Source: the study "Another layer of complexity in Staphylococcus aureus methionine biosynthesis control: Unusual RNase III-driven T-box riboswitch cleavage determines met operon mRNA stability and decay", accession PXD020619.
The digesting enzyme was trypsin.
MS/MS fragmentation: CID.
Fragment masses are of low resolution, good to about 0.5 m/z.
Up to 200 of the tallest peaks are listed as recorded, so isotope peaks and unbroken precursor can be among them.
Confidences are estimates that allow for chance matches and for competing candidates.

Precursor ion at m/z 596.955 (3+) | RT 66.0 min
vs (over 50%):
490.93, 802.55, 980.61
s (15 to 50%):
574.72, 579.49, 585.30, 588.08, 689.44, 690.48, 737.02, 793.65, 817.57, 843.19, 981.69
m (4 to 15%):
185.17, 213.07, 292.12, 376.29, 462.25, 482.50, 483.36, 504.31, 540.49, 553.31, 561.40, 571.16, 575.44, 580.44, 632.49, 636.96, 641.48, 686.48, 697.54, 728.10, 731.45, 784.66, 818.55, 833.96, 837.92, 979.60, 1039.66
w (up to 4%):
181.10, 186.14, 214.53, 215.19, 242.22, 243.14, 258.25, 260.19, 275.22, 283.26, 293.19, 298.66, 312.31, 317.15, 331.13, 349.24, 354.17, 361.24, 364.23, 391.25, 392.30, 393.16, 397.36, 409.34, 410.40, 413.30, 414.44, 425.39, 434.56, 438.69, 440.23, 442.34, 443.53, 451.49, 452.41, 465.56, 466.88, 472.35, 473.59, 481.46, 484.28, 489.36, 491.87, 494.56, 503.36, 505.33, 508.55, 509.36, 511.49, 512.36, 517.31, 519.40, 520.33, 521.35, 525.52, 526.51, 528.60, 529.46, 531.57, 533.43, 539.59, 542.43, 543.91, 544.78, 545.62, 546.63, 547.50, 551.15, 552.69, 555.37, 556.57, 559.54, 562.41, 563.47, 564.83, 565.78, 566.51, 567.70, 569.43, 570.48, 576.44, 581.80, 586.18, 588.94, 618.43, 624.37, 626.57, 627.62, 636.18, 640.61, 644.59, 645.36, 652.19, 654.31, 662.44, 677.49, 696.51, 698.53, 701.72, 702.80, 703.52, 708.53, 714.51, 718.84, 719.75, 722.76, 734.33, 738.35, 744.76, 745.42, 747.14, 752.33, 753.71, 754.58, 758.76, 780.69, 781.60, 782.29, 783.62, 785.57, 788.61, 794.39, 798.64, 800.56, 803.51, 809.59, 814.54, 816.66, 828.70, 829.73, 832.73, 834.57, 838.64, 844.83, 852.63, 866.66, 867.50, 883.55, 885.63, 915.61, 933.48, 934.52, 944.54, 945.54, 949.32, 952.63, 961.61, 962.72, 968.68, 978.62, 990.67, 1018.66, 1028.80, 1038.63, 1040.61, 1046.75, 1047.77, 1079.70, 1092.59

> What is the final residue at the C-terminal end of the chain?
Lysine, written K.

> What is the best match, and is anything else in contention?
NAMTVHYSGMTLEAQK(+8)
Certainty: 99%

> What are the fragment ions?
317.15 b3 | 579.49 y5-NH3 | 580.44 y5-NH3 M+1 | 697.54 y6 | 698.53 y6 M+1 | 728.10 y13-H2O²⁺ | 737.02 y13²⁺ | 793.65 y14-H2O²⁺ | 802.55 y14²⁺ | 817.57 b7 | 818.55 b7 M+1 | 885.63 y8 | 1092.59 b10

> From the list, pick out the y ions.
y6, y8, y13 and y14.

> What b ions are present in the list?
b3, b7 and b10.

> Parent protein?
Formate dehydrogenase (NWMN_0121, A0A0H3KDH5), residues 287 to 302.